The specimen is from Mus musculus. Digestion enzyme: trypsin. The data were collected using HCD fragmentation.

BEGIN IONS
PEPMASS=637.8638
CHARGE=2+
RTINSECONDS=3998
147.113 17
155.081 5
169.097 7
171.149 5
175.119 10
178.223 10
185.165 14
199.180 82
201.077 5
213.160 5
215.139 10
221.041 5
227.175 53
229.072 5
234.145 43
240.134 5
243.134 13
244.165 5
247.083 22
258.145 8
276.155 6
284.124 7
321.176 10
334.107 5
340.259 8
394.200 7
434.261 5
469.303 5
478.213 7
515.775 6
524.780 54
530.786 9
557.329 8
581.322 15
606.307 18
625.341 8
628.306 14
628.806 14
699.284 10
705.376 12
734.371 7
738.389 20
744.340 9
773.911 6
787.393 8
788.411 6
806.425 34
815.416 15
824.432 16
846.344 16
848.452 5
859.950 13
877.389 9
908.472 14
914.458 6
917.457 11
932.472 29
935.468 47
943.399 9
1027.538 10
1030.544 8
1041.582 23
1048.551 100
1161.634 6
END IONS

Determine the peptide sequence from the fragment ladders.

At charge 2+, a precursor m/z of 637.8638 gives a neutral mass of 1273.713 Da.

Beginning at water plus a proton (19.018), read the y ions from the C-terminus:
y1 147.113: +128.095 = K
y2 234.145: +87.032 = S
y4 478.213: +244.068 = perhaps D + E (order unknown)
y5 606.307: +128.094 = K
y6 705.376: +99.069 = V
y7 806.425: +101.049 = T
y8 935.468: +129.043 = E
y9 1048.551: +113.083 = L/I
y10 1161.634: +113.083 = L/I
Beyond the last y ion, up to the whole peptide (MH+): 113.09 = L/I

In the b series, reading runs from the N-terminus and begins at a proton (1.007):
b2 227.175: +226.168 = maybe L/I + L/I
b3 340.259: +113.084 = L/I
b4 469.303: +129.044 = E
b ion 1041.582: +572.279 = a gap of unknown composition
Last b -> MH+ - H2O (whole peptide): 215.13 = perhaps K + S (order unknown)

Reading, N- to C-terminus: LLLETVK{244.068}SK (unresolved stretches are given as masses). L = Leu or Ile.

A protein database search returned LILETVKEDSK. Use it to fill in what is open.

The gap of 244.068 is ED, calculated 244.070.
Peptide mass: 1273.713 Da (calculated).

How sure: 99%
Interpreted peaks:
y1: 147.11
a2: 199.18
int LE-CO: 215.14
b2: 227.18
y2: 234.15
int KE-H2O: 240.13
int LE: 243.13
int KE: 258.15
b3: 340.26
b4: 469.30
y4: 478.21
y9-H2O++: 515.78
y9++: 524.78
y10++: 581.32
y5: 606.31
y6: 705.38
y7-H2O: 788.41
y7: 806.43
y8-H2O: 917.46
y8: 935.47
y9-H2O: 1030.54
b9: 1041.58
y9: 1048.55
y10: 1161.63